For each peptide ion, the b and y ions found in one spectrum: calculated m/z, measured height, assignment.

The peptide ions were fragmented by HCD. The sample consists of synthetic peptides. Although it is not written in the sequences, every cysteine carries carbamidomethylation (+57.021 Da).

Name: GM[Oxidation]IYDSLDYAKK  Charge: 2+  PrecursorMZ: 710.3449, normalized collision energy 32
{205.064, 100} (b(2))
{1102.542, 46} (y(9))
{939.478, 38} (y(8))
{824.451, 24} (y(7))
{509.308, 22} (y(4))
{318.148, 21} (b(3))
{1215.626, 20} (y(10))
{275.208, 16} (y(2))
{346.245, 12} (y(3))
{624.335, 11} (y(5))
{147.113, 8} (y(1))
{737.419, 6} (y(6))
{608.316, 4} (y(10)^2+)
{551.774, 3} (y(9)^2+)
{481.212, 1} (b(4))
{681.834, 1} (y(11)^2+)
{637.292, 1} (b(11)^2+)
{470.243, 1} (y(8)^2+)
{596.238, 1} (b(5))

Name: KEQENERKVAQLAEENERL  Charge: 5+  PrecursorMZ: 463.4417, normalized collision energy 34
{417.246, 100} (y(3))
{531.289, 73} (y(4))
{288.203, 54} (y(2))
{670.849, 53} (b(11)^2+)
{132.102, 37} (y(1))
{606.820, 32} (b(10)^2+)
{485.263, 24} (b(12)^3+)
{727.392, 24} (b(12)^2+)
{457.720, 20} (b(7)^2+)
{762.910, 18} (b(13)^2+)
{571.302, 13} (b(9)^2+)
{508.942, 12} (b(13)^3+)
{447.569, 12} (b(11)^3+)
{551.957, 11} (b(14)^3+)
{660.331, 11} (y(5))
{521.767, 10} (b(8)^2+)
{827.431, 8} (b(14)^2+)
{404.883, 7} (b(10)^3+)
{562.304, 7} (y(14)^3+)
{258.145, 7} (b(2))
{386.203, 5} (b(3))
{266.148, 3} (y(4)^2+)

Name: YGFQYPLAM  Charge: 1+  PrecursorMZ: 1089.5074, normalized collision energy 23
{431.232, 100} (y(4))
{659.282, 97} (b(5))
{940.456, 88} (b(8))
{594.296, 37} (y(5))
{869.419, 32} (b(7))
{869.423, 32} (y(7))
{496.219, 22} (b(4))
{722.354, 8} (y(6))
{756.335, 8} (b(6))

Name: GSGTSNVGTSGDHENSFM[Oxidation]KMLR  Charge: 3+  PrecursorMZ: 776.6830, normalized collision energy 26
{863.388, 100} (y(15)^2+)
{969.943, 27} (y(17)^2+)
{1013.459, 25} (y(18)^2+)
{784.353, 18} (y(13)^2+)
{912.922, 18} (y(16)^2+)
{834.877, 13} (y(14)^2+)
{740.837, 9} (y(12)^2+)
{603.273, 7} (b(7))
{654.813, 5} (y(10)^2+)
{1063.983, 5} (y(19)^2+)
{303.130, 5} (b(4))
{202.082, 3} (b(3))

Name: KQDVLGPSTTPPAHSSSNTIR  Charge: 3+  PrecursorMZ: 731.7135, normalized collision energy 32
{583.799, 100} (y(11)^2+)
{1166.591, 36} (y(11))
{1069.538, 25} (y(10))
{764.390, 22} (y(7))
{805.400, 18} (y(16)^2+)
{1027.542, 15} (b(10))
{901.449, 13} (y(8))
{776.889, 13} (y(15)^2+)
{451.228, 13} (y(8)^2+)
{175.119, 12} (y(1))
{535.273, 9} (y(10)^2+)
{861.942, 9} (y(17)^2+)
{677.358, 8} (y(6))
{972.486, 8} (y(9))
{471.256, 7} (b(4))
{641.362, 7} (b(6))
{372.188, 6} (b(3))
{968.990, 6} (y(19)^2+)
{257.161, 6} (b(2))
{911.476, 5} (y(18)^2+)
{926.494, 4} (b(9))
{634.323, 4} (y(12)^2+)
{590.326, 3} (y(5))

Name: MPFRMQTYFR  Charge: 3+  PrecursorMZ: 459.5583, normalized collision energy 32
{623.313, 100} (y(9)^2+)
{574.787, 43} (y(8)^2+)
{175.119, 26} (y(1))
{501.253, 5} (y(7)^2+)
{586.298, 4} (y(4))
{485.251, 4} (y(3))
{845.397, 3} (y(6))
{322.187, 2} (y(2))
{714.357, 2} (y(5))

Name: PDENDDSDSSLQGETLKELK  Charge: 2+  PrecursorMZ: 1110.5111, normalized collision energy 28
{1004.471, 100} (y(18)^2+)
{888.285, 77} (b(8))
{917.530, 65} (y(8))
{686.226, 62} (b(6))
{571.199, 57} (b(5))
{1037.458, 52} (b(19)^2+)
{980.916, 51} (b(18)^2+)
{1332.737, 49} (y(12))
{389.239, 32} (y(3))
{939.950, 30} (y(17)^2+)
{517.334, 29} (y(4))
{1045.589, 28} (y(9))
{1061.985, 27} (y(19)^2+)
{1534.796, 26} (y(14))
{731.466, 25} (y(6))
{1245.705, 20} (y(11))
{260.197, 20} (y(2))
{456.173, 18} (b(4))
{1303.492, 17} (b(12))
{1158.673, 15} (y(10))
{975.317, 8} (b(9))
{1649.823, 7} (y(15))
{1175.433, 7} (b(11))
{1447.764, 6} (y(13))
{213.087, 6} (b(2))
{630.419, 6} (y(5))
{825.415, 5} (y(15)^2+)
{773.258, 5} (b(7))
{342.130, 4} (b(3))
{147.113, 4} (y(1))

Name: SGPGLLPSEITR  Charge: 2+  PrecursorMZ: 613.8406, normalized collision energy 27
{702.378, 100} (y(6))
{815.462, 42} (y(7))
{541.814, 36} (y(10)^2+)
{412.219, 17} (b(5))
{525.303, 16} (b(6))
{985.568, 7} (y(9))
{299.135, 7} (b(4))
{928.546, 6} (y(8))
{605.325, 5} (y(5))
{570.325, 3} (y(11)^2+)
{389.251, 1} (y(3))
{276.167, 1} (y(2))
{242.114, 1} (b(3))
{1082.620, 1} (y(10))
{175.119, 1} (y(1))
{351.693, 1} (y(6)^2+)
{145.061, 1} (b(2))
{408.235, 1} (y(7)^2+)
{518.293, 1} (y(4))
{951.515, 1} (b(10))
{622.356, 1} (b(7))
{838.430, 1} (b(9))